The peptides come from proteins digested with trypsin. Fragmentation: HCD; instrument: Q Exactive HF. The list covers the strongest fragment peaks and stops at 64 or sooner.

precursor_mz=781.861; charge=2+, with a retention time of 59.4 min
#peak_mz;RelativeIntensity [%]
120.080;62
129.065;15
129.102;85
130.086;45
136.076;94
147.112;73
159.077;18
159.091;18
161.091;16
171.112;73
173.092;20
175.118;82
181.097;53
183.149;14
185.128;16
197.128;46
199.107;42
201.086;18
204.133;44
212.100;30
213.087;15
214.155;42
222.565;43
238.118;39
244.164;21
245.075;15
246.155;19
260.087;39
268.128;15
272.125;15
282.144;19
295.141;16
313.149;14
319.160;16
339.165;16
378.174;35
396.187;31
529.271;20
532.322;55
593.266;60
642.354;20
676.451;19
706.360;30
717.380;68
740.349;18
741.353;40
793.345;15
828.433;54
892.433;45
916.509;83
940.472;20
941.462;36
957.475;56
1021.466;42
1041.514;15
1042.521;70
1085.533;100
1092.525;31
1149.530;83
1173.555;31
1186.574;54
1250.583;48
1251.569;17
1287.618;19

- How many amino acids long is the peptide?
  Length: 15 residues.

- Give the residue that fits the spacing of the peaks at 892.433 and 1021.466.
  The distance between the peaks is 129.033, which fits the residue mass of glutamate (E), 129.043.

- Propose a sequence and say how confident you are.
  GGPTTGAEWLAM(+15.99)EAR
Confidence in the match: almost certain

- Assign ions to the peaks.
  {"Imm-W": 159.09, "y1": 175.12, "b3": 212.10, "y2": 246.16, "b4-H2O": 295.14, "b4": 313.15, "b5-H2O": 396.19, "y5-CH4SO": 529.27, "y5": 593.27, "y6-CH4SO": 642.35, "y6": 706.36, "y7-CH4SO": 828.43, "y7": 892.43, "y8-CH4SO": 957.48, "y8": 1021.47, "b11": 1041.51, "y10-CH4SO": 1085.53, "y9": 1092.53, "y10": 1149.53, "y11-CH4SO": 1186.57, "y11": 1250.58, "y12-CH4SO": 1287.62}

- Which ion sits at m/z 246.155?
  The peak at m/z 246.155 comes from y2, that is, the last 2 residues (AR), charge 1+.

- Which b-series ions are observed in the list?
  b3, b4 and b11.

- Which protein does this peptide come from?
  Speckle targeted PIP5K1A-regulated poly(A) polymerase (Tut1, Q8R3F9), residues 789 to 803.

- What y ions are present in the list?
  y1, y2, y5, y6, y7, y8, y9, y10 and y11.